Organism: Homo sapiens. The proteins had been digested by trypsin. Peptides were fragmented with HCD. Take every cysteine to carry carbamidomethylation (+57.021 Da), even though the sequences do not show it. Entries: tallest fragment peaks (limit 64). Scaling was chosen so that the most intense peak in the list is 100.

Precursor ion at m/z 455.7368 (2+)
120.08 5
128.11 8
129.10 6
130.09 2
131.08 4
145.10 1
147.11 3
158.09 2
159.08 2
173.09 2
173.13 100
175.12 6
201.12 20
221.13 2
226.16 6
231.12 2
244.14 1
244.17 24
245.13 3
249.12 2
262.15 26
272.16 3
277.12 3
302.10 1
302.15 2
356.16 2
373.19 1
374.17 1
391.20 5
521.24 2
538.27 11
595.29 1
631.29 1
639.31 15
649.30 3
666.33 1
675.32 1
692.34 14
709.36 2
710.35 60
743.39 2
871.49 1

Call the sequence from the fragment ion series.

The precursor's neutral mass is 909.459 Da, given m/z 455.7368 and charge 2+.

y ions in order from the C-terminus, measured from water plus a proton (19.018):
y1 175.12: +156.10 = R
y2 262.15: +87.03 = S
y3 391.20: +129.05 = possibly E
y4 538.27: +147.07 = F
y5 639.31: +101.04 = T
y6 710.35: +71.04 = A
MH+ exceeds the last y ion by 200.12, corresponding to maybe L/I + S, or T + V; order not shown

With a proton (1.007) as the starting point, the b ladder from the N-terminus reads:
b2 201.12: +200.11 = maybe L/I + S, or T + V; order not shown
b3 272.16: +71.04 = A

Together the steps give <200.11>ATF<129.05>SR, with each open stretch written as its mass.

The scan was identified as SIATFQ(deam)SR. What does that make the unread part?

- SI: calculated 200.116, observed 200.11
- Q(deam): calculated 129.043, observed 129.05
The peptide's calculated mass is 909.456 Da.

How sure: confident, 99%
Annotation: 120.08 = imm. F | 145.10 = int. AT-CO | 158.09 = y1-NH3 | 173.09 = int. AT | 173.13 = a2 | 175.12 = y1 | 201.12 = b2 | 221.13 = int. TF-CO | 231.12 = int. TF-H2O | 244.14 = y2-H2O | 244.17 = a3 | 245.13 = y2-NH3 | 249.12 = int. TF | 262.15 = y2 | 272.16 = b3 | 277.12 = int. FQ(deam) | 373.19 = y3-H2O | 374.17 = y3-NH3 | 391.20 = y3 | 521.24 = y4-NH3 | 538.27 = y4 | 639.31 = y5 | 692.34 = y6-H2O | 710.35 = y6